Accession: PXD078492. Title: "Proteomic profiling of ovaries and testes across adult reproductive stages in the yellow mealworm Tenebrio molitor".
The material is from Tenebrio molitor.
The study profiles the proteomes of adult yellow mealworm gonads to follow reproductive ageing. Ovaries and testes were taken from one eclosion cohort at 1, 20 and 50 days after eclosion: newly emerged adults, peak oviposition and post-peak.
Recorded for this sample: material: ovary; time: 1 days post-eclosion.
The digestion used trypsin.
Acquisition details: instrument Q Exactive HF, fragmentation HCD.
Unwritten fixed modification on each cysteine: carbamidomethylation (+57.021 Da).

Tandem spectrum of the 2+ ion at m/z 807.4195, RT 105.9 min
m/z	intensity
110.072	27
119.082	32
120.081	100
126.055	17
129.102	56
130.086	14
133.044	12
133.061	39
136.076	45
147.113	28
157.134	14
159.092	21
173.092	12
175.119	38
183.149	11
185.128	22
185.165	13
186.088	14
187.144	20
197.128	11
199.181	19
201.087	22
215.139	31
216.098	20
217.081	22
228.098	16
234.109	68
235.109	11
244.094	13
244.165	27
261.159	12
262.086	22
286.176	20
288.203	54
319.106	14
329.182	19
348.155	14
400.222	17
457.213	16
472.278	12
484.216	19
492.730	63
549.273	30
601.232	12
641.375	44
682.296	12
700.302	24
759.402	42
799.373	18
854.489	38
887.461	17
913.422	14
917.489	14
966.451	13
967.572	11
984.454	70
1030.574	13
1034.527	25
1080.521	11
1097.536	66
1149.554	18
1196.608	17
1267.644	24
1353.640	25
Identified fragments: 133.061 -> y1 +N; 234.109 -> y2 +T; 601.232 -> b5; 700.302 -> b6 +V; 799.373 -> b7 +V; 913.422 -> b8 +N; 457.213 -> b8 2+; 984.454 -> b9 +A; 492.730 -> b9 2+; 1097.536 -> b10 +L; 549.273 -> b10 2+; 1196.608 -> b11 +V; 1267.644 -> b12 +A; 216.098 -> y2-H2O; 217.081 -> y2-NH3; 329.182 -> y3-H2O; 400.222 -> y4-H2O; 682.296 -> b6-H2O; 966.451 -> b9-H2O; 484.216 -> b9-NH3 2+; 1080.521 -> b10-NH3; 157.134 -> int(AL-CO); 185.128 -> int(AL); 186.088 -> int(NA); 187.144 -> int(LT-CO); 197.128 -> int(LT-H2O); 215.139 -> int(LT); 286.176 -> int(ALT); 110.072 -> imm H; 136.076 -> imm Y
Best candidate: EYHGNVVNALVALTN (prob. 0.99)
PTMs: none
Precursor error: +2.2 ppm
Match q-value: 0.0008
Apparently also in the isolation window: TCGFDFQGALDDIR (2+), giving 175.119 -> y1; 262.086 -> b2; 288.203 -> y2; 319.106 -> b3; 759.402 -> y7; 887.461 -> y8; 1034.527 -> y9; 1149.554 -> y10; 1353.640 -> y12